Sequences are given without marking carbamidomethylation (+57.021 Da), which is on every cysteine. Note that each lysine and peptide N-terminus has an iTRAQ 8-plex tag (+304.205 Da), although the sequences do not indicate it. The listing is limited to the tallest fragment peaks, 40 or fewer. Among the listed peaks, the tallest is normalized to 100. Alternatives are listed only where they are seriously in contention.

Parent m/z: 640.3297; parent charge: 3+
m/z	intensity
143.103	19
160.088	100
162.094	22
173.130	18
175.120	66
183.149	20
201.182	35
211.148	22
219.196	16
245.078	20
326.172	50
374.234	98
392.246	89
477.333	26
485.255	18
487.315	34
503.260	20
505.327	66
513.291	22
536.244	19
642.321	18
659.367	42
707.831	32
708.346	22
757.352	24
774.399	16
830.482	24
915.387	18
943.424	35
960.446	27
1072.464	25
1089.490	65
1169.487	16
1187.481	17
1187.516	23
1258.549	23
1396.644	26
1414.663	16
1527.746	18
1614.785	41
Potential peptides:
1. SIPLDEGEDEAQRR (high, 99%)
Modified residues: only the fixed ones
Molecular formula: C72[13C]7H131N24[15N]O30
Mass error: -1.4 ppm
Explained intensity: 59%
Cleavages seen: 7 of 13
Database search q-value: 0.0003
Protein: Cytoplasmic dynein 1 heavy chain 1 (Dync1h1, Q9JHU4)
Position in protein: 2382-2395
Observed mass: 1917.967 Da
Order taken from the database: P3-D5, G7-E8, E10-R13
Matched peaks: 175.120 [y1+]; 245.078 [int DE]; 326.172 [int PLD]; 392.246 [b1+]; 477.333 [a2+]; 487.315 [b2-H2O+]; 505.327 [b2+]; 513.291 [y4-NH3+]; 536.244 [y9-H2O++]; 642.321 [y5-NH3+]; 659.367 [y5+]; 707.831 [y12++]; 757.352 [y6-NH3+]; 774.399 [y6+]; 830.482 [b5+]; 943.424 [y8-NH3+]; 960.446 [y8+]; 1072.464 [y9-NH3+]; 1089.490 [y9+]; 1187.481 [y10-NH3+]; 1396.644 [y12-H2O+]; 1414.663 [y12+]; 1527.746 [y13+]

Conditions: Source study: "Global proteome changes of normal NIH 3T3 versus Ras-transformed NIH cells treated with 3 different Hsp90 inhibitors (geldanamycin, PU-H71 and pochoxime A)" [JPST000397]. In terms of species, the sample is from Mus musculus. Digestion was done with trypsin. The spectra were recorded on TripleTOF 5600.